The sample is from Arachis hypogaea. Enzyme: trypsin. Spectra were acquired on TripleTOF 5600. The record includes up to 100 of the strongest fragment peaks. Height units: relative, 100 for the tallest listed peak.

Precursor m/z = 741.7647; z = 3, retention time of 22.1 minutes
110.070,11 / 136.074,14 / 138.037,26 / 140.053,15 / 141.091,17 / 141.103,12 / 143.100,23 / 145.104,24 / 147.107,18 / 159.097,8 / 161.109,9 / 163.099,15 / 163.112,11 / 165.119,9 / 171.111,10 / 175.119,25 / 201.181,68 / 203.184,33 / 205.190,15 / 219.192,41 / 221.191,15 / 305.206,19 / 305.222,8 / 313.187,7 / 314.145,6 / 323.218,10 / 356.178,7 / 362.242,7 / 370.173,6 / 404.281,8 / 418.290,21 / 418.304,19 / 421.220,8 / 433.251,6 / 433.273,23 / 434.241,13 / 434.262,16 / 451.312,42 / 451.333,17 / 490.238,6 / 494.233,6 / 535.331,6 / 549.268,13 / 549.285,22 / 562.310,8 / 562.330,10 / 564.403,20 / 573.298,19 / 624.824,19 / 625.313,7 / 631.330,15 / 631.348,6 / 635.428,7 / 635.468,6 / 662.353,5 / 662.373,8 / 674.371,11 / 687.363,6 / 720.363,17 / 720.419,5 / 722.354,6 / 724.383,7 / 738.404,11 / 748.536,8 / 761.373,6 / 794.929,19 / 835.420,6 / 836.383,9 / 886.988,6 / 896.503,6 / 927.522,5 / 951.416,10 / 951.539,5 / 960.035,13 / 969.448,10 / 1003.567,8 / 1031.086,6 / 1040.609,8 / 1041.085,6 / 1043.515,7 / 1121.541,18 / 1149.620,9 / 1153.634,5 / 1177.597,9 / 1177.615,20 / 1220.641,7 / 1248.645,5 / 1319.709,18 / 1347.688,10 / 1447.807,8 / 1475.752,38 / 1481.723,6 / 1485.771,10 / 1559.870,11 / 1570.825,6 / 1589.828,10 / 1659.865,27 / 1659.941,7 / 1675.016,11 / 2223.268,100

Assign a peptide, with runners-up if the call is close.
[+304.2054]-EDITREEAVQLALK[+304.2054], 99%

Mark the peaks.
451.312 is y1 +K[+304.2054] | 564.403 is y2 +L | 635.428 is y3 +A | 748.536 is y4 +L | 1675.016 is y12 | 434.262 is b1 +[+304.2054]-E | 549.285 is b2 +D | 662.373 is b3 +I | 1177.597 is b7 | 1248.645 is b8 +A | 624.824 is b8^2 | 1347.688 is b9 +V | 1475.752 is b10 +Q | 794.929 is b11^2 +L | 1659.865 is b12 +A | 886.988 is b13^2 +L | 1570.825 is b11-H2O | 1220.641 is a8 | 1319.709 is a9

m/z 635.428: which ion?
The peak at m/z 635.428 belongs to y3, i.e. the last 3 residues (ALK), charge 1+.